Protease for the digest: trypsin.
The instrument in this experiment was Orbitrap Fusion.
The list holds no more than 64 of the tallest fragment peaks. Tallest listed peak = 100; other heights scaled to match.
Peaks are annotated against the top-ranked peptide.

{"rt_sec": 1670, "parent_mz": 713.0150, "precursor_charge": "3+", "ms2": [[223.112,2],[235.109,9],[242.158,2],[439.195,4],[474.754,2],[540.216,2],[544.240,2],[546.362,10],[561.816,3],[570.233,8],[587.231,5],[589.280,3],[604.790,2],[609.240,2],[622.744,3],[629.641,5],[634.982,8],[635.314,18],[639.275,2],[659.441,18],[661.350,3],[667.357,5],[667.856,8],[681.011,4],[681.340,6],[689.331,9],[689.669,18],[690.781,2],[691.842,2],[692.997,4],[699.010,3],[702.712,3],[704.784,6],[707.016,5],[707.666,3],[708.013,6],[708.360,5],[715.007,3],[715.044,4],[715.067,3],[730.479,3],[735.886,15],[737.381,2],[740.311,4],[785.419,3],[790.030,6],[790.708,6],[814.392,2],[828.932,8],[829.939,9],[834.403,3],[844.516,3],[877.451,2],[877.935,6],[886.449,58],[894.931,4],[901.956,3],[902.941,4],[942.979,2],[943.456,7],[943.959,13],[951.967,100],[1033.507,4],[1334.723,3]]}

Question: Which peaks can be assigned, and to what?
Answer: 546.36 y(5), 659.44 y(6), 730.48 y(7), 844.52 y(8), 667.36 y(12)^2, 735.89 y(13)^2, 785.42 y(14)^2, 828.93 y(15)^2, 886.45 y(16)^2, 951.97 y(17)^2, 634.98 y(17)^3, 1033.51 y(18)^2, 689.33 y(18)^3, 235.11 b(2), 877.45 y(16)-18^2, 877.94 y(16)-17^2, 943.46 y(17)-17^2, 707.02 precursor-18^3, 667.86 y(12)^2 iso1, 689.67 y(18)^3 iso1, 943.96 y(17)-17^2 iso1

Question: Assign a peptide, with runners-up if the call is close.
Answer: AYMN(deam)SVHPDYNNAIASLKK
Confidence: very strong
Alternatives: nothing close